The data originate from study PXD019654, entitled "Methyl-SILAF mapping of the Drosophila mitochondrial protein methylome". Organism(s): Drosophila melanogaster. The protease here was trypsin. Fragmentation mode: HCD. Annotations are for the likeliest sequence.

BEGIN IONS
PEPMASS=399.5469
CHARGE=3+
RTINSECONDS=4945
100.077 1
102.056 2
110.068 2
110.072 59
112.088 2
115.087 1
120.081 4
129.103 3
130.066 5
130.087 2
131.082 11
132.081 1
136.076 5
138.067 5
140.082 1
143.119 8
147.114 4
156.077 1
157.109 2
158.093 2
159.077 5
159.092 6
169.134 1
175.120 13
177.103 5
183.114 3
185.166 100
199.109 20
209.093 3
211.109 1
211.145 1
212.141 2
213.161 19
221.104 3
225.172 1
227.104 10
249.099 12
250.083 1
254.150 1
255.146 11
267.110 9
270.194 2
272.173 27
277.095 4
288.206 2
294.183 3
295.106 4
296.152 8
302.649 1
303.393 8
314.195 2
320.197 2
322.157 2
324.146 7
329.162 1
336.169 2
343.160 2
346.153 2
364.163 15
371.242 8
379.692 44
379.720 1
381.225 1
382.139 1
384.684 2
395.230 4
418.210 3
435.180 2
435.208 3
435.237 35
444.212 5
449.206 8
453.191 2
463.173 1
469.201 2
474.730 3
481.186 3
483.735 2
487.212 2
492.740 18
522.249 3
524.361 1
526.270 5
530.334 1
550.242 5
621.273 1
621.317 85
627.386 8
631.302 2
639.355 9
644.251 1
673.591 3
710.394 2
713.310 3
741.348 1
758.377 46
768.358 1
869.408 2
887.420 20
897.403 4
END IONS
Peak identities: 175.120 -> y1+ +R, 272.173 -> y2+ +P, 435.237 -> y3+ +Y, 621.317 -> y4+ +W, 758.377 -> y5+ +H, 379.692 -> y5++, 887.420 -> y6+ +E, 444.212 -> y6++, 492.740 -> y7++ +P, 213.161 -> b2+ +LV, 157.109 -> y1-H2O+, 158.093 -> y1-NH3+, 255.146 -> y2-NH3+, 418.210 -> y3-NH3+, 302.649 -> y4-NH3++, 741.348 -> y5-NH3+, 869.408 -> y6-H2O+, 435.208 -> y6-H2O++, 483.735 -> y7-H2O++, 185.166 -> a2+, 199.109 -> internal PE-CO, 209.093 -> internal PE-H2O, 227.104 -> internal PE, 249.099 -> internal EH-H2O, 267.110 -> internal EH, 296.152 -> internal HW-CO, 324.146 -> internal HW, 346.153 -> internal PEH-H2O, 364.163 -> internal PEH, 435.180 -> internal EHW-H2O, 453.191 -> internal EHW, 487.212 -> internal HWY, 550.242 -> internal PEHW, 713.310 -> internal PEHWY, 102.056 -> immonium E, 110.072 -> immonium H, 112.088 -> immonium R-NH3, 136.076 -> immonium Y, 159.092 -> immonium W
Peptide candidates:
* LVPEHWYPR: almost certain, 99%
PTMs: none; Formula: C58H81N15O13; Calculated mass: 1195.6138 Da; Mass error: +4.2 ppm; Matched intensity: 77%; Cleavages seen: 7 of 8; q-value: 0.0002; Precursor neutral mass: 1195.619 Da; Order not fixed by the main ion series: L1-V2